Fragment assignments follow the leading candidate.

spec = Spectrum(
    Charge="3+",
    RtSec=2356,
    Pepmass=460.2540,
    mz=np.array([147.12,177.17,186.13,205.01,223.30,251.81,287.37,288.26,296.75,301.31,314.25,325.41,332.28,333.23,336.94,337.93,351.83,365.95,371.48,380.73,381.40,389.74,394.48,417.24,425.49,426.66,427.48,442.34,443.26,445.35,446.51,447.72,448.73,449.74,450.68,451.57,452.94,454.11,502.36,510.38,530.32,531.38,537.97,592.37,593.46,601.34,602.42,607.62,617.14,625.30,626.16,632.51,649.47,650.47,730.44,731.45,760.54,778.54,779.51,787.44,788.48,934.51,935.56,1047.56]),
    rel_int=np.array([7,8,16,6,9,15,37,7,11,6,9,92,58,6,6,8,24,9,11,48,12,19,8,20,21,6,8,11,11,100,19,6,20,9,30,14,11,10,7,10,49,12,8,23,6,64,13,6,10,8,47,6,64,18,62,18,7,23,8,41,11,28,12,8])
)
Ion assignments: y1 (147.12); y3 (332.28); y4 (445.35); y4++ (223.30); y5 (592.37); y5++ (296.75); y6 (649.47); y6++ (325.41); y7 (778.54); y7++ (389.74); y8++ (425.49); b3 (417.24); b4 (530.32); b5 (601.34); b5++ (301.31); b6 (730.44); b6++ (365.95); b7 (787.44); b7++ (394.48); b8 (934.51); b9 (1047.56); b11++ (617.14); y3-H2O (314.25); y6-NH3 (632.51); y7-H2O (760.54); a4 (502.36); y4 M+1 (446.51); b4 M+1 (531.38); y5 M+1 (593.46); b5 M+1 (602.42); y6 M+1 (650.47); b6 M+1 (731.45); y7 M+1 (779.51); b7 M+1 (788.48); b8 M+1 (935.56)
Plausible peptides: {"MREIAEGFLGKK": 0.99}
PTMs: none | Backbone bonds with an ion: 8 of 11 | Order not fixed by the main ion series: M1-E3, G10-K11

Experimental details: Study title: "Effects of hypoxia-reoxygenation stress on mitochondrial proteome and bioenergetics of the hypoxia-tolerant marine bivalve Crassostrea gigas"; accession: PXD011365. The sample under study is from Magallana gigas. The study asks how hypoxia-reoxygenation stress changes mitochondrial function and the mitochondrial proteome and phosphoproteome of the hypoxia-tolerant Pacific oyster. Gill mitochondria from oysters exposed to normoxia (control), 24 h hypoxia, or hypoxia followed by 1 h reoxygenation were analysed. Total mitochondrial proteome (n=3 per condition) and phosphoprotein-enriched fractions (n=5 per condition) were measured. Recorded for this sample: material: gill mitochondria. Protease used: trypsin. For these spectra the fragmentation method was CID. The fragment scans are low resolution (about ±0.5 m/z).